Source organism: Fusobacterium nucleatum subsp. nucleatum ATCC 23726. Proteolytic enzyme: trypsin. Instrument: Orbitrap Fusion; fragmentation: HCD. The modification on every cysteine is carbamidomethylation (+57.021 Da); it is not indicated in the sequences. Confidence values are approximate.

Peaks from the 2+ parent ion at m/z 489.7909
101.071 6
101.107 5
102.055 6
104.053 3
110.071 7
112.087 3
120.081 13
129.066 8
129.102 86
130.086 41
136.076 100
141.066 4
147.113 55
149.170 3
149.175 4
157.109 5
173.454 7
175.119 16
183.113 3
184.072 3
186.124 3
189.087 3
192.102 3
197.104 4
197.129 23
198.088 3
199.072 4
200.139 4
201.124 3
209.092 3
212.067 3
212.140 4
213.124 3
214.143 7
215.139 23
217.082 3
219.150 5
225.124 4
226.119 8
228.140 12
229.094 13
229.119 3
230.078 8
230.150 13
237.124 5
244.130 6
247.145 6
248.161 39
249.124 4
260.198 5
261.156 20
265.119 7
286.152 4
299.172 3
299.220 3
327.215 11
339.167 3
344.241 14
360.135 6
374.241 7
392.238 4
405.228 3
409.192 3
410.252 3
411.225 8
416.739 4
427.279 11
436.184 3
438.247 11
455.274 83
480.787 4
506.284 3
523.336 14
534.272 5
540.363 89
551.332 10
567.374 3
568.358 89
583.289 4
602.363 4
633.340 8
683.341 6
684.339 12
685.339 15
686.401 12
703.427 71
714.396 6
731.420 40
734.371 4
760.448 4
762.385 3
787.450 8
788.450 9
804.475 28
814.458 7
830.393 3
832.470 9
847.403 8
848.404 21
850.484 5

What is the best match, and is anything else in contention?
RGLQLYTK (99%)

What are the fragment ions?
{"Imm-Q": 101.07, "Imm-K": 101.11, "Imm-R-NH3": 112.09, "y1-H2O": 129.10, "y1-NH3": 130.09, "Imm-Y": 136.08, "y1": 147.11, "b2-NH3": 197.10, "b4++": 228.14, "y2-H2O": 230.15, "internal YT-CO": 237.12, "y2": 248.16, "internal YT": 265.12, "internal GLQ": 299.17, "a3": 299.22, "b3": 327.22, "y3": 411.23, "b7++": 416.74, "a4": 427.28, "b4-NH3": 438.25, "b4": 455.27, "p-H2O++": 480.79, "a5": 540.36, "b5-NH3": 551.33, "b5": 568.36, "a6": 703.43, "b6-NH3": 714.40, "b6": 731.42, "a7": 804.48, "b7-H2O": 814.46, "b7": 832.47}

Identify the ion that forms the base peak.
You are looking at Imm-Y at m/z 136.076, which corresponds to the immonium ion of tyrosine.

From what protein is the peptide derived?
Chaperone protein HtpG (htpG, Q8RGH4), residues 282 to 289.